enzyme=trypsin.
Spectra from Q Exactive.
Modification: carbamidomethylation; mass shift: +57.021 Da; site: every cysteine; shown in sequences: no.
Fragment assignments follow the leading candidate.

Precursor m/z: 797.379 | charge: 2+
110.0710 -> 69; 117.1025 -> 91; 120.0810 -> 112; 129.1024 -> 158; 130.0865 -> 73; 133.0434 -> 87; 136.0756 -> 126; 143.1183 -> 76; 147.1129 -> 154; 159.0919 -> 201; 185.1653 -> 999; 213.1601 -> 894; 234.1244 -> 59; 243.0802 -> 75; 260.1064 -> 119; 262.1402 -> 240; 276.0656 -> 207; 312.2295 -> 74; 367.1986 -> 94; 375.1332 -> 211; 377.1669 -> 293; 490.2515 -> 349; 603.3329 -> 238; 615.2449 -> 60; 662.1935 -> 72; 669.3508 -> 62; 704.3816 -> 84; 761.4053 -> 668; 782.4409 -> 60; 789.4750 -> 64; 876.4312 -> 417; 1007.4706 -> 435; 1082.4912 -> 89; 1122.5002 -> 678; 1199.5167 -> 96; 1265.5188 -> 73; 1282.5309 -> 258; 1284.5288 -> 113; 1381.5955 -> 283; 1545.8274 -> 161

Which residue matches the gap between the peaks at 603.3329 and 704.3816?
The residue mass of threonine (T) is 101.0477, which matches the gap of 101.0487.

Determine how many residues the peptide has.
The peptide has 14 residues.

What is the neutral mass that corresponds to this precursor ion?
1592.743 Da, where the mass equals 2 times (m/z − 1.00728).

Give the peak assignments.
147.1129 is y1 +K; 262.1402 is y2 +D; 377.1669 is y3 +D; 490.2515 is y4 +L; 603.3329 is y5 +L; 704.3816 is y6 +T; 761.4053 is y7 +G; 876.4312 is y8 +D; 1007.4706 is y9 +M; 1122.5002 is y10 +D; 1282.5309 is y11 +C; 1381.5955 is y12 +V; 213.1601 is b2 +LV; 312.2295 is b3 +V; 129.1024 is y1-H2O; 130.0865 is y1-NH3; 185.1653 is a2; 260.1064 is VC internal; 276.0656 is CD internal; 375.1332 is VCD internal; 133.0434 is imm C(cam)

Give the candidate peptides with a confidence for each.
#1 LVVCDMDGTLLDDK, probability 0.99

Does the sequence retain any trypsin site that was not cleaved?
None were missed.

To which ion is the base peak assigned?
The ion a2 accounts for m/z 185.1653: the first 2 residues (LV), charge 1+, minus CO.

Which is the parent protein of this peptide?
Cof-like hydrolase (FUT82_11570, A0A0B7GVP6, Treponema phagedenis), residues 8 to 21.